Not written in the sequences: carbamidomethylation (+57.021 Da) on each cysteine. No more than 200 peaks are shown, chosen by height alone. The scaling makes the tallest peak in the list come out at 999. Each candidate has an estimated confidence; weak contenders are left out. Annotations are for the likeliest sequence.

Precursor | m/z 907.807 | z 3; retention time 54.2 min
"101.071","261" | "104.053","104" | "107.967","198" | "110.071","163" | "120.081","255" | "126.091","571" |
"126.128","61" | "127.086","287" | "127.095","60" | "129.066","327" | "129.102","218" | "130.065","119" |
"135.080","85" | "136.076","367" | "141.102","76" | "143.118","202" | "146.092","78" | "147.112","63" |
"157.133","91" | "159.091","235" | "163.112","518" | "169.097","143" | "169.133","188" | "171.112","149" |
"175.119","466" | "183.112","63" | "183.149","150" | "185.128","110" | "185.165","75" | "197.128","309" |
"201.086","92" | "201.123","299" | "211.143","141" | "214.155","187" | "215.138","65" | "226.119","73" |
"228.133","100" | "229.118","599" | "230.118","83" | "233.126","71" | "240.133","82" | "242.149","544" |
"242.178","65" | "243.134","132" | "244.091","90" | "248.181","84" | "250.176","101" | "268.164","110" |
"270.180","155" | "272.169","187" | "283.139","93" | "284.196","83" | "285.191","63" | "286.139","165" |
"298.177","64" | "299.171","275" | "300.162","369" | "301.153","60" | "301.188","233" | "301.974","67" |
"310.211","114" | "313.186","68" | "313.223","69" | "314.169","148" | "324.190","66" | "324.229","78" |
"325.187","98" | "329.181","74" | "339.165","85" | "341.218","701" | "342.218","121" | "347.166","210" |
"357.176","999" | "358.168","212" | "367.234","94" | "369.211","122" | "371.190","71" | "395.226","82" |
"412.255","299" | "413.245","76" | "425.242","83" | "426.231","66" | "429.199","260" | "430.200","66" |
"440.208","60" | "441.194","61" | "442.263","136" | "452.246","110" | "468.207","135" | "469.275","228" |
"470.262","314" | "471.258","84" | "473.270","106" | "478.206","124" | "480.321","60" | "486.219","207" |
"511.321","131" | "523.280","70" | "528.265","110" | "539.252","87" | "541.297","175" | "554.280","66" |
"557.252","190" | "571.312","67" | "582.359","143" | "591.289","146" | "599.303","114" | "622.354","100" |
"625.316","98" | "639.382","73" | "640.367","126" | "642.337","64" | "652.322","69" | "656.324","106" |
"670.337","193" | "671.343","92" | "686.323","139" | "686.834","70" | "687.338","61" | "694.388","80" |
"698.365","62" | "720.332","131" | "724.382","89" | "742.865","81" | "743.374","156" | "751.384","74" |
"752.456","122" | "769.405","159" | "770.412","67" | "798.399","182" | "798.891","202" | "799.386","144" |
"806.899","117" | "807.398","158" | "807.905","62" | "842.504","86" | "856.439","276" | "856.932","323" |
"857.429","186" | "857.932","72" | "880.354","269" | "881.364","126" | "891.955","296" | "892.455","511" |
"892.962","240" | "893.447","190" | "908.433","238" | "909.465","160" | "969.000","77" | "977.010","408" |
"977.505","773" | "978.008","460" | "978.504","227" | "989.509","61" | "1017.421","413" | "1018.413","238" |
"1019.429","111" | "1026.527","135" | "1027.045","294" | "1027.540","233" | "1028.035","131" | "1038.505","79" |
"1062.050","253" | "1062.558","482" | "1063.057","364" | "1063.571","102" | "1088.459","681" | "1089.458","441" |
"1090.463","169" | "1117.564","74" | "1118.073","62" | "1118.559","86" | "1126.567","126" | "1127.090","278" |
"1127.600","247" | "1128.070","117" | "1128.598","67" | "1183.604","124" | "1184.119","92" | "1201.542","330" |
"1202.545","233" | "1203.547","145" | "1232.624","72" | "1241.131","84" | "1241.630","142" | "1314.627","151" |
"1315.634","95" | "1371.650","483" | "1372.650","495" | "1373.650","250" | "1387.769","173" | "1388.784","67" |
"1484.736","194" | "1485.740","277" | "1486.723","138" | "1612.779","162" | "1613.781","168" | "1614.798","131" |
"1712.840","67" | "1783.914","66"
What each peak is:
  101.07 a2
  104.05 imm M
  110.07 imm H
  126.09 imm K(ac)-NH3
  127.10 imm K(ac)-NH3 isotope
  129.07 b2
  143.12 imm K(ac)
  175.12 y1
  214.16 a3
  242.15 b3
  284.20 LGL internal
  299.17 AVQ internal
  314.17 LEA internal
  329.18 a4
  339.17 b4-H2O
  341.22 AVK[+42.0106] internal
  342.22 AVK[+42.0106] internal isotope
  347.17 y3
  357.18 b4
  412.26 AVK[+42.0106]A internal
  429.20 DLEA internal
  430.20 DLEA internal isotope
  442.26 a5
  452.25 b5-H2O
  469.28 K[+42.0106]AVQ internal
  470.26 b5
  478.21 y4
  591.29 y5
  599.30 b6
  652.32 b7-H2O
  670.34 b7
  671.34 b7 isotope
  686.32 y12++
  720.33 y6
  742.87 y13++
  769.41 b8
  770.41 b8 isotope
  806.90 y14++
  807.40 y14++ isotope
  807.91 y14++ 2nd isotope
  856.44 y15++
  880.35 y7
  881.36 y7 isotope
  891.96 y16++
  892.46 y16++ isotope
  892.96 y16++ 2nd isotope
  977.01 y17++
  977.51 y17++ isotope
  978.01 y17++ 2nd isotope
  978.50 y17++ 3rd isotope
  1017.42 y8
  1026.53 y18++
  1062.05 y19++
  1062.56 y19++ isotope
  1063.06 y19++ 2nd isotope
  1088.46 y9
  1089.46 y9 isotope
  1090.46 y9 2nd isotope
  1117.56 y20-H2O++
  1118.07 y20-H2O++ isotope
  1126.57 y20++
  1201.54 y10
  1202.55 y10 isotope
  1203.55 y10 2nd isotope
  1314.63 y11
  1315.63 y11 isotope
  1371.65 y12
  1372.65 y12 isotope
  1373.65 y12 2nd isotope
  1484.74 y13
  1485.74 y13 isotope
  1612.78 y14
  1613.78 y14 isotope
  1614.80 y14 2nd isotope
Candidate: GAIDLEAVK[+42.0106]AVQLGLIAHCELMGDR [secure, 99%]
Modifications: acetylation on K9
Molecular formula: C117H197N33O37S2
Theoretical neutral mass: 2720.3990 Da
Matched intensity: 53%
Backbone bonds with an ion: 22 of 24

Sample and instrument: The analysed material came from Streptomyces coelicolor. Sample conditions: strain: M145; material: mycelium cells; medium: TSB with 50 mM glucose; time: log phase, 2 days. The proteins had been digested by trypsin. Instrument = Q Exactive HF-X; fragmentation = HCD.